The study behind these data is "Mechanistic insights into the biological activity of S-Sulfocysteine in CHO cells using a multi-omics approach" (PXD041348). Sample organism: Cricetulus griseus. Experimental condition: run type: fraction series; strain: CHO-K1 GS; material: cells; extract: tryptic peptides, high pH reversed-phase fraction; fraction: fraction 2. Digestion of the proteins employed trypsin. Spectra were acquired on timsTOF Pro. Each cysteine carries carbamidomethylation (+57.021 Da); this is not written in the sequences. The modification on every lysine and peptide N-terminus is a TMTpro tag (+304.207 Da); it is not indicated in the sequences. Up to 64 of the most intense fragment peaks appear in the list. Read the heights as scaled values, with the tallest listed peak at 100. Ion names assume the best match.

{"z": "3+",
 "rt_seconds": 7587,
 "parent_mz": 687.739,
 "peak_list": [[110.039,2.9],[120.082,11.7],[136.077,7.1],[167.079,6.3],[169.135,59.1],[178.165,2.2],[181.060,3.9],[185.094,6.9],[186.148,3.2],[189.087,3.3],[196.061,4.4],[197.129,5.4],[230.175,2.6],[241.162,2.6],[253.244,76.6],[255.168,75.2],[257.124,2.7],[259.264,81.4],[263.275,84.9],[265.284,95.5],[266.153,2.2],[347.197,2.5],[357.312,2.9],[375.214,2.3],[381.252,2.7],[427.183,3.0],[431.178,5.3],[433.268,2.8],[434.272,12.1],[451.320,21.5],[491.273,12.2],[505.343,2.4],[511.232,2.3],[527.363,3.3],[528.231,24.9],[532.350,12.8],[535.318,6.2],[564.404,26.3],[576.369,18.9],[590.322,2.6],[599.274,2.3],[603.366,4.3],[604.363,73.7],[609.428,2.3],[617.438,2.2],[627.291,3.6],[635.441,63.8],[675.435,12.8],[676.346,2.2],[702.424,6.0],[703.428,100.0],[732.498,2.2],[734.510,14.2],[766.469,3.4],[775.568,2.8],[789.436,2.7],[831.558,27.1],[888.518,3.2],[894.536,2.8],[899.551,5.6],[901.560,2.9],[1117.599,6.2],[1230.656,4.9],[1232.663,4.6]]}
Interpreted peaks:
451.320: y1 +K
564.404: y2 +I
635.441: y3 +A
734.510: y4 +V
831.558: y5 +P
491.273: b2 +EG
604.363: b3 +L
703.428: b4 +V
899.551: b6 +PV
1230.656: b9 +SED
576.369: a3
675.435: a4
381.252: int(PVAI)
431.178: int(VSED)
528.231: int(PVSED)
Peptide: EGLVPVSEDPVAIK
Match confidence: secure, 99%
Modified residues: only the fixed ones; Chemical formula: C81[13C]14H159N17[15N]4O28; Monoisotopic mass: 2060.2015 Da; Matched intensity: 39%; Precursor neutral mass: 2060.195 Da